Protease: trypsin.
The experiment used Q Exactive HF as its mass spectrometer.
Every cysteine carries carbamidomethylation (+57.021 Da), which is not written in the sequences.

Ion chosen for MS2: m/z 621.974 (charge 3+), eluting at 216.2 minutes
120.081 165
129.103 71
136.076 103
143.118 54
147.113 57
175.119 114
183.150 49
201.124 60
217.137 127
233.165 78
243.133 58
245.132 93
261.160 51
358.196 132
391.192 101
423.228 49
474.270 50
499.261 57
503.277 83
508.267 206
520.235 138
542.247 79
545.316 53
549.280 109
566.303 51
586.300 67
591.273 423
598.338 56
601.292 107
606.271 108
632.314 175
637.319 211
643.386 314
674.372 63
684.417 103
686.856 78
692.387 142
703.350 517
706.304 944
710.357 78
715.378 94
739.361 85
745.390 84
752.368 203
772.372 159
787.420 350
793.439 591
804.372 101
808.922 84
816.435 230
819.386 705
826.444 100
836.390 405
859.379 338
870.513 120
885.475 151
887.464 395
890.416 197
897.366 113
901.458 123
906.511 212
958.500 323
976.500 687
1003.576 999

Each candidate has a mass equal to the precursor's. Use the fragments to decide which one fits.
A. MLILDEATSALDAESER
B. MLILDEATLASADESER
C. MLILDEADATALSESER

It's A: MLILDEATSALDAESER. The b and y ion matches total 10 for A, 7 for B and 5 for C.

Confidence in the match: very high
Identified fragments: 175.119 = y1, 217.137 = a2, 245.132 = b2, 391.192 = y3, 520.235 = y4, 591.273 = y5, 706.304 = y6, 715.378 = b6, 819.386 = y7, 887.464 = b8, 890.416 = y8